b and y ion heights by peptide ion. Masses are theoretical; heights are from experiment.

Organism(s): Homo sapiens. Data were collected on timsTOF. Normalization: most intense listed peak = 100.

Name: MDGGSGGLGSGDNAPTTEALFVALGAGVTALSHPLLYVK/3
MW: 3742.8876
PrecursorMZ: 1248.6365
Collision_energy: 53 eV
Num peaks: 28
247.075 71 b_2
409.245 33 y_3
562.193 22 b_7
675.277 69 b_8
732.298 31 b_9
732.465 39 y_6
763.440 89 y_15++
819.330 41 b_10
869.524 45 y_7
956.556 65 y_8
978.569 68 y_19++
991.379 43 b_12
1070.630 32 y_21++
1105.422 28 b_13
1140.678 29 y_10
1176.459 31 b_14
1241.725 60 y_11
1273.511 35 b_15
1284.725 36 y_25++
1374.559 100 b_16
1377.266 92 y_27++
1397.815 35 y_13
1434.779 31 y_28++
1463.290 22 y_29++
1506.722 27 b_33++
1525.874 22 y_15
1535.316 49 y_31++
1591.858 51 y_32++

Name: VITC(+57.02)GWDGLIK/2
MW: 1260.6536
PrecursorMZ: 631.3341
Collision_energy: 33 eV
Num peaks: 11
314.207 36 b_3
430.302 21 y_4
545.329 19 y_5
717.339 13 b_6
731.409 17 y_6
788.430 70 y_7
832.366 10 b_7
948.461 50 y_8
1002.471 47 b_9
1049.508 100 y_9
1162.593 11 y_10

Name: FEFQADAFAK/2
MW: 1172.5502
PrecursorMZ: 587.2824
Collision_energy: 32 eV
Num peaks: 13
277.118 45 b_2
365.218 14 y_3
424.187 21 b_3
436.255 31 y_4
551.282 62 y_5
552.245 10 b_4
622.320 73 y_6
623.282 15 b_5
750.378 100 y_7
809.346 9 b_7
897.446 52 y_8
1026.489 15 y_9
1027.452 7 b_9

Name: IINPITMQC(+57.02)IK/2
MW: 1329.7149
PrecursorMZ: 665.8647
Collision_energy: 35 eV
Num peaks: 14
227.175 25 b_2
341.218 13 b_3
420.228 27 y_3
438.271 15 b_4
548.286 34 y_4
551.355 9 b_5
679.327 28 y_5
780.374 38 y_6
893.458 16 y_7
990.511 100 y_8
1071.533 13 b_9
1104.554 47 y_9
1184.617 19 b_10
1217.638 15 y_10

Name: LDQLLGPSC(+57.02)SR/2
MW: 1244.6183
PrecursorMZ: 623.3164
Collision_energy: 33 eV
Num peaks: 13
357.177 15 b_3
470.261 18 b_4
583.345 20 b_5
606.266 14 y_5
640.366 37 b_6
663.288 100 y_6
737.419 37 b_7
776.372 63 y_7
824.451 31 b_8
889.456 44 y_8
984.482 16 b_9
1017.515 27 y_9
1132.542 35 y_10

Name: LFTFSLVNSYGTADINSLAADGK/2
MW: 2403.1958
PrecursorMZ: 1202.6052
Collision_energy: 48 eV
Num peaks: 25
319.161 100 y_3
362.207 100 b_3
390.198 89 y_4
461.235 34 y_5
509.276 85 b_4
574.320 52 y_6
596.308 47 b_5
661.352 44 y_7
709.392 56 b_6
775.394 85 y_8
808.460 56 b_7
888.479 37 y_9
922.503 47 b_8
1003.505 85 y_10
1009.535 30 b_9
1074.543 77 y_11
1172.599 61 b_10
1175.590 60 y_12
1232.612 49 y_13
1330.668 33 b_12
1395.675 56 y_14
1482.707 65 y_15
1516.732 72 b_14
1596.750 34 y_16
1695.818 100 y_17

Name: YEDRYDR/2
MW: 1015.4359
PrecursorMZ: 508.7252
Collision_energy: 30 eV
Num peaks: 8
290.146 23 y_2
293.113 35 b_2
453.209 17 y_3
564.241 54 b_4
609.310 34 y_4
724.337 25 y_5
842.332 100 b_6
853.380 16 y_6

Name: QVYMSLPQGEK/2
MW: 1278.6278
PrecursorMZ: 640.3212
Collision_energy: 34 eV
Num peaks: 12
228.134 22 b_2
391.198 34 b_3
461.235 13 y_4
558.288 100 y_5
609.270 13 b_5
671.372 14 y_6
722.354 37 b_6
758.404 79 y_7
889.445 35 y_8
1052.508 83 y_9
1133.530 14 b_10
1151.577 12 y_10

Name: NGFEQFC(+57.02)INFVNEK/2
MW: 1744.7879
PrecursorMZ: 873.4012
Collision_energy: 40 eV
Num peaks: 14
390.198 100 y_3
448.183 19 b_4
489.267 65 y_4
576.241 57 b_5
636.335 44 y_5
723.310 14 b_6
750.378 91 y_6
863.462 55 y_7
883.340 40 b_7
1023.493 56 y_8
1170.561 78 y_9
1298.620 27 y_10
1356.604 30 b_11
1427.662 14 y_11

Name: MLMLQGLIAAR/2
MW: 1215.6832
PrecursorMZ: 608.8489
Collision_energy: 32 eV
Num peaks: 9
376.172 34 b_3
430.277 15 y_4
489.256 52 b_4
543.361 35 y_5
600.383 37 y_6
617.315 21 b_5
728.441 96 y_7
841.525 38 y_8
972.566 100 y_9

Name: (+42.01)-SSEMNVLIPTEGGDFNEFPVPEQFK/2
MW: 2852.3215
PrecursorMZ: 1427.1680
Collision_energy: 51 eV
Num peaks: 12
294.181 24 y_2
422.240 15 y_3
591.208 31 b_5
648.335 100 y_5
690.276 27 b_6
747.404 19 y_6
803.360 46 b_7
844.456 15 y_7
916.444 83 b_8
991.525 9 y_8
1120.567 21 y_9
1243.588 10 b_11

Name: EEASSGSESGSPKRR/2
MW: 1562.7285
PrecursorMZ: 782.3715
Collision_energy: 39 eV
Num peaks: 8
259.092 65 b_2
330.130 84 b_3
561.215 77 b_6
916.496 78 y_8
1003.528 100 y_9
1147.581 54 y_11
1234.613 59 y_12
1305.651 30 y_13